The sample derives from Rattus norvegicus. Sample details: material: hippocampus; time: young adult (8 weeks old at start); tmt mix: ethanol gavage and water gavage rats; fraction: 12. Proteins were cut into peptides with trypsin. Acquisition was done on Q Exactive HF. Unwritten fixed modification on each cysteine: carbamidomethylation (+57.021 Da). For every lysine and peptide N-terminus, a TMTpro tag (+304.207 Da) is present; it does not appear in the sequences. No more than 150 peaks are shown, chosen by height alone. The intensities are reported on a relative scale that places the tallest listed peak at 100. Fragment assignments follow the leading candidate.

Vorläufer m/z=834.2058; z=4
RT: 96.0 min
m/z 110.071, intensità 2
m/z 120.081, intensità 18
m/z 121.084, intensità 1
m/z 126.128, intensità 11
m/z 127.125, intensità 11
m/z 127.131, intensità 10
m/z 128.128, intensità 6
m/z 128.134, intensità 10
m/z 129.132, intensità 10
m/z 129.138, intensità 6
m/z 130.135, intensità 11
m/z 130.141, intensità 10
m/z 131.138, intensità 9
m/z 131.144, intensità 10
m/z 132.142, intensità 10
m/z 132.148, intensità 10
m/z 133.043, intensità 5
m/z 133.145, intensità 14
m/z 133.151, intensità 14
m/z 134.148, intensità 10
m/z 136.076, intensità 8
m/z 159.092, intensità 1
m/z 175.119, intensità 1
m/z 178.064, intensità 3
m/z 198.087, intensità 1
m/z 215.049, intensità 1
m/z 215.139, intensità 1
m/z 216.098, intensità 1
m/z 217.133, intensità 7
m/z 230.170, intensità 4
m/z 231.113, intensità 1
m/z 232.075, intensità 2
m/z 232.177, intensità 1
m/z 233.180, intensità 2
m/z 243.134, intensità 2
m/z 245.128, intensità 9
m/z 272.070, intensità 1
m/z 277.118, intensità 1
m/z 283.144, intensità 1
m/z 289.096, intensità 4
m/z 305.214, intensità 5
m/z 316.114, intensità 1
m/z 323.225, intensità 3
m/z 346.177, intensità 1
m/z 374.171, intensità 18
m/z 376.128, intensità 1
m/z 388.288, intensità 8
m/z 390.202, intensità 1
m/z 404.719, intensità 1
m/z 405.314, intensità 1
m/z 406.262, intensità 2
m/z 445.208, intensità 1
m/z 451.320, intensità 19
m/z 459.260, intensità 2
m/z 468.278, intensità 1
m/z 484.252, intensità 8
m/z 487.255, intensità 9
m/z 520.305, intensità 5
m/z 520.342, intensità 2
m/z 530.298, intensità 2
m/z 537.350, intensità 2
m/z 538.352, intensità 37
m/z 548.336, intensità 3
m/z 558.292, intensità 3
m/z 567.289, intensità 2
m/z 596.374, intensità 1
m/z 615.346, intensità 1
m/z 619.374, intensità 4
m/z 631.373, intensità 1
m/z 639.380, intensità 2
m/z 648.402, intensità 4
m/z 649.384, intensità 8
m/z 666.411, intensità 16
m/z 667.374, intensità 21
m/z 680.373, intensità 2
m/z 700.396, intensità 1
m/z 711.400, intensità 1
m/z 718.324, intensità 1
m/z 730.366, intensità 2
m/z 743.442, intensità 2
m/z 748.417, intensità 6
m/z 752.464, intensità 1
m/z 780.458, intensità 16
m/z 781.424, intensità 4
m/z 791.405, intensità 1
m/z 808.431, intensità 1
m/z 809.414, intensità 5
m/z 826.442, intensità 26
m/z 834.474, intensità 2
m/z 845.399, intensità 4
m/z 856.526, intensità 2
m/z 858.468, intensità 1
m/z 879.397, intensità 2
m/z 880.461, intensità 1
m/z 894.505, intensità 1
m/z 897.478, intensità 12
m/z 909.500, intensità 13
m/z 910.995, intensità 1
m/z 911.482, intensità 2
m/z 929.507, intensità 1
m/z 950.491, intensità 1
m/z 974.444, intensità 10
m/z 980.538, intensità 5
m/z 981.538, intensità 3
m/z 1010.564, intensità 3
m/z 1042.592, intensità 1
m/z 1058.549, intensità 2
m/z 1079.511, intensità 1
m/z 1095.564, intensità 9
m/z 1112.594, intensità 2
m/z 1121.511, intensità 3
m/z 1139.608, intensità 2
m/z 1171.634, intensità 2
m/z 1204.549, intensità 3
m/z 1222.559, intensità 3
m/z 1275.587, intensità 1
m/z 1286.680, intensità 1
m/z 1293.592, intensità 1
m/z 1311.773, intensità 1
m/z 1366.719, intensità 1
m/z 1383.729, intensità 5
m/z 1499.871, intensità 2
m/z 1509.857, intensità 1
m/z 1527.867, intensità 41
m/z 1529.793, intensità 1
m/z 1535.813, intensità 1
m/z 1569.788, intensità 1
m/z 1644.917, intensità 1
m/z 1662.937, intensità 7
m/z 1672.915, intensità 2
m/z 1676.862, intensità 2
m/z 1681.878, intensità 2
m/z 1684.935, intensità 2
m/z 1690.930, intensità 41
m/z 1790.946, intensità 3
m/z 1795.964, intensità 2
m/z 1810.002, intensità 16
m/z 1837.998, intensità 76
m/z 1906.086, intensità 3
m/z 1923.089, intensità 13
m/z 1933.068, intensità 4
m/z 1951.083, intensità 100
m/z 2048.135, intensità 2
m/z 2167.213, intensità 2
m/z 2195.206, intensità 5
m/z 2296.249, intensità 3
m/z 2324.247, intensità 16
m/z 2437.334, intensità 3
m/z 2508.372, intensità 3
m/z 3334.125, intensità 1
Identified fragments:
- 120.081: immonium F
- 121.084: immonium F 13C
- 126.128: reporter
- 127.125: reporter
- 127.131: reporter
- 128.128: reporter
- 128.134: reporter
- 129.132: reporter
- 129.138: reporter
- 130.135: reporter
- 130.141: reporter
- 131.138: reporter
- 131.144: reporter
- 132.142: reporter
- 132.148: reporter
- 133.043: immonium C(cam)
- 133.145: reporter
- 133.151: reporter
- 134.148: reporter
- 136.076: immonium Y
- 198.087: QS-H2O internal
- 215.139: IE-CO internal
- 216.098: QS internal
- 217.133: PF-CO internal
- 232.075: AC internal
- 243.134: IE internal
- 245.128: PF internal
- 277.118: FE internal
- 289.096: CQ internal
- 305.214: intact tag
- 316.114: EAD internal
- 374.171: PFE internal
- 376.128: CQS internal
- 390.202: FIE internal
- 404.719: y4-H2O++
- 406.262: b1
- 451.320: y1
- 487.255: LPFE internal
- 520.305: b2
- 520.342: y2-H2O
- 538.352: y2
- 548.336: DK internal
- 558.292: PFELA internal
- 596.374: KY internal
- 619.374: ADK internal
- 639.380: a3
- 648.402: y3-H2O
- 649.384: y3-NH3
- 666.411: y3
- 667.374: b3
- 711.400: DKY internal
- 718.324: PFELAC internal
- 743.442: KYF internal
- 748.417: EADK internal
- 752.464: a4
- 780.458: b4
- 808.431: y4-H2O
- 809.414: y4-NH3
- 826.442: y4
- 856.526: KYFL internal
- 858.468: DKYF internal
- 880.461: y5-NH3
- 897.478: y5
- 909.500: b5
- 910.995: b10-NH3++
- 980.538: b6
- 981.538: b6 13C
- 1010.564: y6
- 1095.564: b7
- 1139.608: y7
- 1286.680: y8
- 1383.729: y9
- 1499.871: a8
- 1509.857: b8-H2O
- 1527.867: b8
- 1662.937: a9
- 1672.915: b9-H2O
- 1690.930: b9
- 1810.002: a10
- 1837.998: b10
- 1923.089: a11
- 1933.068: b11-H2O
- 1951.083: b11
- 2048.135: b12
- 2167.213: a13
- 2195.206: b13
- 2296.249: a14
- 2324.247: b14
- 2437.334: b15
- 2508.372: b16
ID: TNFIEADKYFLPFELACQSK, 99%
Elemental formula: C136[13C]21H240N28[15N]6O42S | Calculated monoisotopic mass: 3332.7937 Da | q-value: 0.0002